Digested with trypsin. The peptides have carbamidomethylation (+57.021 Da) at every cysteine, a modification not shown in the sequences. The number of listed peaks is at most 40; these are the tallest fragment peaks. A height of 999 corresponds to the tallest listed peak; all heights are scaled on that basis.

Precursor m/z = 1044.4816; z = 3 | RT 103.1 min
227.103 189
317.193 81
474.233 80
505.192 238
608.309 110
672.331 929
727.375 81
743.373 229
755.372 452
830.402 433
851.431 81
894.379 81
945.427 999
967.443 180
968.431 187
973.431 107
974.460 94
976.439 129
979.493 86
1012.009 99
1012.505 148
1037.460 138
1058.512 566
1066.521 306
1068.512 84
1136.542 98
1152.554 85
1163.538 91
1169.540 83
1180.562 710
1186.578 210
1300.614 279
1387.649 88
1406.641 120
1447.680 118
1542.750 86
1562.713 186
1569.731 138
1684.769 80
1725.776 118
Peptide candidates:
- VLHEEFPDVNPEYDFNQIDSAPEEAAR (99%)
Mods: none
Theoretical neutral mass: 3130.4156 Da
Neutral mass: 3130.423 Da
Order taken from the database: V1-E5, P7-D8, P11-E12, P22-E24, A25-R27
Interpreted peaks:
m/z 317.193: y3
m/z 672.331: y6
m/z 743.373: y7
m/z 830.402: y8
m/z 945.427: y9
m/z 1058.512: y10
m/z 1186.578: y11
m/z 1300.614: y12
m/z 1447.680: y13
m/z 1562.713: y14
m/z 1725.776: y15
m/z 976.439: y17++
m/z 608.309: b5
m/z 755.372: b6
m/z 967.443: b8
m/z 1066.521: b9
m/z 1180.562: b10
m/z 1569.731: b13
m/z 1684.769: b14
m/z 973.431: b16++
m/z 1037.460: b17++
m/z 1169.540: y11-NH3
m/z 1163.538: b10-NH3
m/z 727.375: a6
m/z 227.103: internal PE
m/z 505.192: internal PEYD